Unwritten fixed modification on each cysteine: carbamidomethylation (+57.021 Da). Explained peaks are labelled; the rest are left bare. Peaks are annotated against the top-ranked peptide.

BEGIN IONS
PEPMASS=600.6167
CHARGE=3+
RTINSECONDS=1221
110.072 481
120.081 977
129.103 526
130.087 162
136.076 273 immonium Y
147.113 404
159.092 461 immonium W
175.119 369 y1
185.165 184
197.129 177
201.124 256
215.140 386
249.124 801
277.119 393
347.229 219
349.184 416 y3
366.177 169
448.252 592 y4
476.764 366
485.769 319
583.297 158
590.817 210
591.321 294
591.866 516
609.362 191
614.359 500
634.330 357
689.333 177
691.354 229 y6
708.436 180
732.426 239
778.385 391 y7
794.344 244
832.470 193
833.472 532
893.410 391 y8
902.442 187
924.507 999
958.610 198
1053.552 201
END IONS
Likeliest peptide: KYLNDCIDSGWVSSR
Est. probability: 99%
Mods: only the fixed ones
Elemental formula: C77H118N22O26S
Error: -1.4 ppm
Bond coverage: 6 of 14
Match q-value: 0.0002
Source protein: GDP-perosamine synthase (rfbE, Q06953)
Position in protein: 15-29
Measured neutral mass: 1798.828 Da
Order not fixed by the main ion series: K1-I7, G10-W11
Probably mixed in: FESEVYVLSK (2+, m/z 600.81): y1 147.113, b2 277.119, y3 347.229, y5 609.362, y6 708.436, y8 924.507, y9 1053.552

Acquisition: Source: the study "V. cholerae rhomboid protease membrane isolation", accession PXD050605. Biological source: Vibrio cholerae O1 biovar El Tor str. N16961. Cells lysed by French Press, membranes pelleted by ultracentrifugation, SDS-PAGE gel cut into 10 bands, in-gel trypsin digestion, nanoLC-MS/MS on Orbitrap Fusion Lumos, data-dependent acquisition. Peptides were generated by digestion with trypsin. Instrument | Orbitrap Fusion Lumos.